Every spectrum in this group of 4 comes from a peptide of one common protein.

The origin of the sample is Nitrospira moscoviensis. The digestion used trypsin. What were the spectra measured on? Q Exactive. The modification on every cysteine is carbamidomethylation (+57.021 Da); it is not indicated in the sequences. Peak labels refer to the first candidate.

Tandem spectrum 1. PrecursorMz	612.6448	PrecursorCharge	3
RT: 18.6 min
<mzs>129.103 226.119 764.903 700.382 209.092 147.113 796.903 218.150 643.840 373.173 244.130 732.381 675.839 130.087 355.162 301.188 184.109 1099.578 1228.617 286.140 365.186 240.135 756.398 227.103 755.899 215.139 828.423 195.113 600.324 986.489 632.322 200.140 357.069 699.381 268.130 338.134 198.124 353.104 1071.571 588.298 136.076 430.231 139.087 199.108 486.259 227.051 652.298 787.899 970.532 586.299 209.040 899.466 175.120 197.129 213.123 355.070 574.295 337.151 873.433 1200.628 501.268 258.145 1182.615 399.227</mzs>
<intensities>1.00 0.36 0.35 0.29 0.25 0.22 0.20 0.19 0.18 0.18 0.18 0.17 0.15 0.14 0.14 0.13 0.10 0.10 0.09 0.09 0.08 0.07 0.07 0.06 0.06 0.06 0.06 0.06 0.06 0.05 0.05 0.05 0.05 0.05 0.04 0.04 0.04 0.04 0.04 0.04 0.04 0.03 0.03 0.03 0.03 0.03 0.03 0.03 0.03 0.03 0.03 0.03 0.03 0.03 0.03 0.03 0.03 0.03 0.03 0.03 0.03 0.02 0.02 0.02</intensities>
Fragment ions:
y1 +K: 147.113
y2 +A: 218.150
y3 +M[+15.9949]: 365.186
y6 +SAE: 652.298
y12++: 632.322
y13++ +S: 675.839
y14++ +L: 732.381
y15++ +E: 796.903
b2 +DK: 244.130
b3 +E: 373.173
b4 +L: 486.259
y1-H2O: 129.103
y1-NH3: 130.087
y2-H2O: 200.140
y3-CH4SO: 301.188
y4-CH4SO: 430.231
y5-CH4SO: 501.268
y6-CH4SO: 588.298
y9-CH4SO: 873.433
y12-CH4SO++: 600.324
y13-CH4SO++: 643.840
y14-CH4SO++: 700.382
y15-CH4SO++: 764.903
y15-H2O++: 787.899
b2-H2O: 226.119
b2-NH3: 227.103
b3-H2O: 355.162
internal-LSG-H2O: 240.135
internal-LSG: 258.145
internal-GDL: 286.140
Candidates, best first:
1. DKELSGLRGDLSAEM[+15.9949]AK - 0.99

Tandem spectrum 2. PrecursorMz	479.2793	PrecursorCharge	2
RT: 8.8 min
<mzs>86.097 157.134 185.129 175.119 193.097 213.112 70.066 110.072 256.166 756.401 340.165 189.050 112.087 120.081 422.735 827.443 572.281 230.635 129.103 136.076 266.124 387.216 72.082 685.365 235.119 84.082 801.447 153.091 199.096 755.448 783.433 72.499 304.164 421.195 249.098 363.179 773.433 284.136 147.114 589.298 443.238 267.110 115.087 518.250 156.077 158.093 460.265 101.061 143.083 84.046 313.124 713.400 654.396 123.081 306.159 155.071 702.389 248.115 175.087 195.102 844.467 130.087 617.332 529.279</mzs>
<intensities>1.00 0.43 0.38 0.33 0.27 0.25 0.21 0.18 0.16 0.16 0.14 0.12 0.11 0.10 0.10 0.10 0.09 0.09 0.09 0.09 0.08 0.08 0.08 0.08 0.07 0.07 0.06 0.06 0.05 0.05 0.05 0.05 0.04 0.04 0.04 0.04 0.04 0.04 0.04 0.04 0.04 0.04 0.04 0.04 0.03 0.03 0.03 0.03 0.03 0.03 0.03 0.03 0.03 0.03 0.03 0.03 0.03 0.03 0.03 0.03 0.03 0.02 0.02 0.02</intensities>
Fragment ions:
y1 +R: 175.119
y2 +E: 304.164
y3 +R: 460.265
y4 +E: 589.298
y5 +L: 702.389
y6 +A: 773.433
y6++: 387.216
y7 +A: 844.467
y7++: 422.735
b2 +LA: 185.129
b3 +A: 256.166
b6 +LER: 654.396
b7 +E: 783.433
y1-NH3: 158.093
y3-NH3: 443.238
y4-NH3: 572.281
y5-NH3: 685.365
y6-NH3: 756.401
y7-NH3: 827.443
a2: 157.134
a7: 755.448
internal-AA-CO: 115.087
internal-AA: 143.083
Imm-E-H2O: 84.046
Imm-L/I: 86.097
Imm-R-NH3: 112.087
Candidates, best first:
1. LAALERER - 0.99

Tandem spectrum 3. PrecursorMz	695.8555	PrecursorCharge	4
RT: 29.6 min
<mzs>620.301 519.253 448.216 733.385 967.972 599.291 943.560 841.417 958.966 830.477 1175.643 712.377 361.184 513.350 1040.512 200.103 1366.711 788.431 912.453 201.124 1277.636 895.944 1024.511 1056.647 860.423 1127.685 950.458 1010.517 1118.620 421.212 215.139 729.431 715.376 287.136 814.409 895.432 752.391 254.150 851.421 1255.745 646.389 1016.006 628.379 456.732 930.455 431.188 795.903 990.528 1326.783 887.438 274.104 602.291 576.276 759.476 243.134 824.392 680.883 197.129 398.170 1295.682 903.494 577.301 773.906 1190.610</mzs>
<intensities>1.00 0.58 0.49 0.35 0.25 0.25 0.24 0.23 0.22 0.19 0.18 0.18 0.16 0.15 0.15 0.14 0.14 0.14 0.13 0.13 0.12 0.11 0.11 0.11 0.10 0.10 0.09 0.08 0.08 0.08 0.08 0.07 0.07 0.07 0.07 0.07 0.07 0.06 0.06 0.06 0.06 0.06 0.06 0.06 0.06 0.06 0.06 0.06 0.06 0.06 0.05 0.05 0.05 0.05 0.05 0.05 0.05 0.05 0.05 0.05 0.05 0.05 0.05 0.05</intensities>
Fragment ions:
y3 +GER: 361.184
y4 +S: 448.216
y5 +A: 519.253
y6 +T: 620.301
y7 +L: 733.385
y9 +GL: 903.494
y10 +S: 990.528
y12 +EA: 1190.610
y13 +S: 1277.636
y17++: 814.409
b5: 599.291
b6 +L: 712.377
b7 +E: 841.417
b7++: 421.212
b8 +A: 912.453
b8++: 456.732
b9 +Q: 1040.512
b10++ +L: 577.301
b12 +AA: 1295.682
b13 +A: 1366.711
b14++ +H: 752.391
b15++ +S: 795.903
b16++ +E: 860.423
b17++ +A: 895.944
b19++ +SG: 967.972
b20++ +L: 1024.511
y2-NH3: 287.136
y4-NH3: 431.188
y6-H2O: 602.291
y7-H2O: 715.376
b7-NH3: 824.392
b8-NH3: 895.432
b16-H2O++: 851.421
b17-NH3++: 887.438
b18-H2O++: 930.455
b19-H2O++: 958.966
b20-NH3++: 1016.006
internal-LT-H2O: 197.129
internal-AQ: 200.103
internal-LT: 215.139
internal-EL: 243.134
internal-SGE: 274.104
Candidates, best first:
1. QRNAELEAQLAAAHSEASGLLTASGER - 0.99

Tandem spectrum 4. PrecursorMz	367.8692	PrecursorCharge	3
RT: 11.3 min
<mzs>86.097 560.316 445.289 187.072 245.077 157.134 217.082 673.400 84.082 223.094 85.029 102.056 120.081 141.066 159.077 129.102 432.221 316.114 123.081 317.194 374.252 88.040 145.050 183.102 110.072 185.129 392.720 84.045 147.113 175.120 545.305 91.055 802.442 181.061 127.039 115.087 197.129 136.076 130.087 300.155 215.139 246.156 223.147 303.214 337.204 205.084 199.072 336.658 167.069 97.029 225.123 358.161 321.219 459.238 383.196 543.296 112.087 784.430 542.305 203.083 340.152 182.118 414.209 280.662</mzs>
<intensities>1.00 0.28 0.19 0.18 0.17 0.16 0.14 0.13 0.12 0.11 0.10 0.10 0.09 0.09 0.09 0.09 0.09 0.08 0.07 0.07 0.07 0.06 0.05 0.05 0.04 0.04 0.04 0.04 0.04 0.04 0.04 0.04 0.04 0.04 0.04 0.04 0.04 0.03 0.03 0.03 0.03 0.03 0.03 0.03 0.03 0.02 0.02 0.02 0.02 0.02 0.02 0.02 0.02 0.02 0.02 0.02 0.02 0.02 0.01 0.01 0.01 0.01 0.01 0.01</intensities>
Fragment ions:
y1 +K: 147.113
y2 +R: 303.214
y3 +A: 374.252
y4 +A: 445.289
y4++: 223.147
y5 +D: 560.316
y5++: 280.662
y6 +L: 673.400
y6++: 337.204
y7 +E: 802.442
y8++ +D: 459.238
b2 +LA: 185.129
b3 +D: 300.155
y1-H2O: 129.102
y1-NH3: 130.087
y5-H2O: 542.305
y7-H2O: 784.430
y7-H2O++: 392.720
a2: 157.134
internal-AD-CO: 159.077
internal-AD: 187.072
internal-DE-CO: 217.082
internal-DE: 245.077
internal-ADE: 316.114
internal-DEL-H2O: 340.152
internal-DEL: 358.161
internal-DAAR: 414.209
Imm-E-H2O: 84.045
Imm-K-NH3: 84.082
Imm-L/I: 86.097
Imm-D: 88.040
Imm-E: 102.056
Imm-R-NH3: 112.087
Candidates, best first:
1. LADELDAARK - 0.99

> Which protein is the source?
Putative Outer membrane protein, OmpA/MotB family (NITMOv2_0198, A0A0K2G6R5).

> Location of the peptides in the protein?
LAALERER (54-61), LADELDAARK (64-73), QRNAELEAQLAAAHSEASGLLTASGER (170-196), DKELSGLRGDLSAEMAK (252-268).

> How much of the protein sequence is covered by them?
15% of the protein: 62 of 415 residues.